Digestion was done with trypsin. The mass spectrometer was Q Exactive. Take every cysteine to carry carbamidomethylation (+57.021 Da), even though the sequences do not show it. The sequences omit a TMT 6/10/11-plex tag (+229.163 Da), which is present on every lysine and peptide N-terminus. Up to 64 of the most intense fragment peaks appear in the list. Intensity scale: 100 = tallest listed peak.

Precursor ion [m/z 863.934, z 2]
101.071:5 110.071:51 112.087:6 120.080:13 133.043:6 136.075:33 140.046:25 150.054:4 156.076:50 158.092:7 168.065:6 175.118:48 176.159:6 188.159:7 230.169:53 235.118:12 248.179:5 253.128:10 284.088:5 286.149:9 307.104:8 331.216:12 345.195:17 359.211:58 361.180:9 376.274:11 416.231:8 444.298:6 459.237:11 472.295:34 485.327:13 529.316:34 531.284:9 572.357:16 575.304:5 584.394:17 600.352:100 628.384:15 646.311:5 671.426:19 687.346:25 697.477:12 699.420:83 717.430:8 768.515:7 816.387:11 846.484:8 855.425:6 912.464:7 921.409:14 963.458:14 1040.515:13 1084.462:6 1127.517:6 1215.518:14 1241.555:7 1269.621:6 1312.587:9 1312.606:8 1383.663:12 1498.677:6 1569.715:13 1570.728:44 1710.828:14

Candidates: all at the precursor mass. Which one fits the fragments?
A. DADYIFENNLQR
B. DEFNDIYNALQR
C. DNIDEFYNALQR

C. Matched ions (b and y): 3 for A, 3 for B and 7 for C.

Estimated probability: 0.99
Peak labels:
101.071	Q immonium
112.087	R-NH3 immonium
120.080	F immonium
136.075	Y immonium
158.092	y1-NH3
175.118	y1
230.169	cleaved tag
286.149	y2-NH3
345.195	b1
459.237	b2
687.346	b4
816.387	b5
963.458	b6
1040.515	y8